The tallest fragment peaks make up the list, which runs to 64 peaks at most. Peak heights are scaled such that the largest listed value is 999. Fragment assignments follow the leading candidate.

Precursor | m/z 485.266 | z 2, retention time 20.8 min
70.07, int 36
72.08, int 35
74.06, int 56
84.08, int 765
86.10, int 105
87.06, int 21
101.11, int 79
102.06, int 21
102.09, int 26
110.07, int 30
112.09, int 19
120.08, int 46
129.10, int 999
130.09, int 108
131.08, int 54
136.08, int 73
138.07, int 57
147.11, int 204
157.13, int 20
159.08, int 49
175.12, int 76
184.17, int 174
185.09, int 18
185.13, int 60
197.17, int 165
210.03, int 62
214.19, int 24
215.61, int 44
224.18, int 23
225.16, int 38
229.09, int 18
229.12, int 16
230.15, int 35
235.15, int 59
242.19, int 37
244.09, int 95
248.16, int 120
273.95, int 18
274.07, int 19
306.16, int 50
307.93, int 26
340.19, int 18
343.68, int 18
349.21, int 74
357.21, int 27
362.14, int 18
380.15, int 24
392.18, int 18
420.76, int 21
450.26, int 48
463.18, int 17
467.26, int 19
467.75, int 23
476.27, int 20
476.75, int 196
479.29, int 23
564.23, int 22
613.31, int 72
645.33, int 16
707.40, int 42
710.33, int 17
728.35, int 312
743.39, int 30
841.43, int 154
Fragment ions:
147.11	y1 +K
248.16	y2 +T
349.21	y3 +T
450.26	y4 +T
728.35	y6 +DY
841.43	y7 +I
242.19	b2 +KI
357.21	b3 +D
129.10	y1-H2O
130.09	y1-NH3
230.15	y2-H2O
710.33	y6-H2O
224.18	b2-H2O
225.16	b2-NH3
340.19	b3-NH3
101.11	a1
214.19	a2
476.75	parent-NH3(2+)
362.14	int(DYT-H2O)
380.15	int(DYT)
392.18	int(IDY)
74.06	Imm-T
84.08	Imm-K-NH3
86.10	Imm-L/I
136.08	Imm-Y
Assignment: KIDYTTTK - confident
PTMs: none | Calculated mass: 968.5179 Da | Matched intensity: 69% | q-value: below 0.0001 | Taxon: Ectocarpus siliculosus

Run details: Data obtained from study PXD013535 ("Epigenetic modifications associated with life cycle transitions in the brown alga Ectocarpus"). The sample derives from Ectocarpus siliculosus. Conditions of this sample: strain: Ec32; material: histones from isolated nuclei; extract: acid-extracted histones, SDS-PAGE gel band, protease digest. Proteins were digested with trypsin. The measurements used Q Exactive HF-X as the mass spectrometer and HCD for fragmentation.